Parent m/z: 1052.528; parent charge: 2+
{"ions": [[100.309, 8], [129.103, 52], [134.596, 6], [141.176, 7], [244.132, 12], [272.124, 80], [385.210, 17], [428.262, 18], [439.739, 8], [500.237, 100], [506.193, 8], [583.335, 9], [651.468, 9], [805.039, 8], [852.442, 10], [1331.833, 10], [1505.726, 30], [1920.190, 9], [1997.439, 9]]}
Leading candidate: [Carbamidomethyl]-VDIDVPDVDVQGPDWHLK (weak)
Measured neutral mass: 2103.041 Da
Peaks accounted for:
129.103 → a(1)
244.132 → a(2)
272.124 → b(2)
385.210 → b(3)
500.237 → b(4)
583.335 → y(4)
852.442 → y(7)
1505.726 → y(13)

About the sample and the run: The material is from Homo sapiens. Conditions of this sample: material: brain tumor tissue; clinical group: meningioma. Peptides were generated by digestion with trypsin. The fragmentation method was HCD, and the measurements were made on Q Exactive.